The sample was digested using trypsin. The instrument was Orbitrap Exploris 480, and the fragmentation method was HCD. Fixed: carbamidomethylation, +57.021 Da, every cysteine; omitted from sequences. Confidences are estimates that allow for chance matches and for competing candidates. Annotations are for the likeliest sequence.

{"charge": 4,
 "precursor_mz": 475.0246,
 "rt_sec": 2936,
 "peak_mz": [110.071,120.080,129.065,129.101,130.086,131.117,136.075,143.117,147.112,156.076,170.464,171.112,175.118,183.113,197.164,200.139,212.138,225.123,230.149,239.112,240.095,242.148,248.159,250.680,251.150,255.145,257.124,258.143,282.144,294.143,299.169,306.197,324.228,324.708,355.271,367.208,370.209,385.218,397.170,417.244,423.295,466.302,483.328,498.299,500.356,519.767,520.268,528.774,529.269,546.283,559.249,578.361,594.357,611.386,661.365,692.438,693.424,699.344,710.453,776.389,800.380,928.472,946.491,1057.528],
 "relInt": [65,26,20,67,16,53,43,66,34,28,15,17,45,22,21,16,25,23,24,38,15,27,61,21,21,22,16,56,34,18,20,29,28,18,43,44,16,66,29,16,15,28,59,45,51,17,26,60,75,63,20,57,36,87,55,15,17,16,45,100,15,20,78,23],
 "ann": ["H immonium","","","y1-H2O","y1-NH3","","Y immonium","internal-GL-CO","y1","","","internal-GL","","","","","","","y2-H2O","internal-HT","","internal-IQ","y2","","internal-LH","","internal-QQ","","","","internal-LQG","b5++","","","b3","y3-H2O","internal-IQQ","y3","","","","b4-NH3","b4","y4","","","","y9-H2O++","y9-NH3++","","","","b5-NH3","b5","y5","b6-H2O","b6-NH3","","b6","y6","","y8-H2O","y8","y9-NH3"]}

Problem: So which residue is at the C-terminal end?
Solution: Lysine, symbol K.

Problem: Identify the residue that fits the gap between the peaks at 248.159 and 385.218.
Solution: The peaks are 137.059 apart, matching histidine (H) with residue mass 137.059.

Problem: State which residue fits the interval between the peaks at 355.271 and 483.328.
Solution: Measured gap 128.057 versus residue mass 128.059: a match to glutamine (Q).

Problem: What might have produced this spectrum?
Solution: KIIQQVLQGLDYLHTK
Conf.: almost certain
Other candidates: -

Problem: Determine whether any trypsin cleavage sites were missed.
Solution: 1 (after K1).

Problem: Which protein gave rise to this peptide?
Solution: SRSF protein kinase 1 (SRPK1, Q96SB4), residues 191 to 206.